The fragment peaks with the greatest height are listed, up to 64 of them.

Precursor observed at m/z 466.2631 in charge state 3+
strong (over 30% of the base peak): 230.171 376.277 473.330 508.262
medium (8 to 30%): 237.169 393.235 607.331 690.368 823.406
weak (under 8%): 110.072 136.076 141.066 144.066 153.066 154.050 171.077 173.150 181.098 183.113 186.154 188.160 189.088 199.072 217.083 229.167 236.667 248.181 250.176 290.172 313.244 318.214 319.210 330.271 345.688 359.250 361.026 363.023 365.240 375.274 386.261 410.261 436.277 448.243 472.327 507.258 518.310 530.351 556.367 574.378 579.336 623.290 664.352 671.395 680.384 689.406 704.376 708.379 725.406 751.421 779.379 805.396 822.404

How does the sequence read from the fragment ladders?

Precursor m/z 466.2631 at 3+ works out to 1395.767 Da neutral mass.

y series | from C-terminus | start H2O + H+ (19.018):
y1 376.277: +357.259 = K(+229.16)
y2 473.330: +97.053 = P
y3 574.378: +101.048 = T
y4 689.406: +115.028 = D
What remains between the final y ion and the whole peptide (MH+)? 707.37 = a stretch of undetermined residues

b series, read from the N-terminus, beginning at a proton (1.007):
b1 393.235: +392.228 = Y with the terminal +229.16
b2 508.262: +115.027 = a mass that would fit D
b3 607.331: +99.069 = V
b4 708.379: +101.048 = T
b5 823.406: +115.027 = D
(MH+ - H2O) less the final b ion: 555.36 = a stretch of undetermined residues

The steps fix (tmt)-Y{115.027}VTDTPK(tmt), where a mass stands for residues that they leave open.

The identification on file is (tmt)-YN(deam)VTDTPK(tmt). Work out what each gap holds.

The gap of 115.027 is N(deam), calculated 115.027.
Peptide mass: 1395.765 Da (calculated).

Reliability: 99%
Marked peaks: b2 at 508.26, y2 at 473.33, y1 at 376.28, cleaved tag at 230.17, b5 at 823.41, y2^2 at 237.17, b3 at 607.33, b1 at 393.24, b4-18 at 690.37, b4 at 708.38, a3 at 579.34, TD internal at 217.08, a1 at 365.24, y3 at 574.38, TD-28 internal at 189.09, y4-18 at 671.40, Imm-Y at 136.08, a4 at 680.38, y4 at 689.41, b5-18 at 805.40, TD-18 internal at 199.07, y1-17 at 359.25, y3-18 at 556.37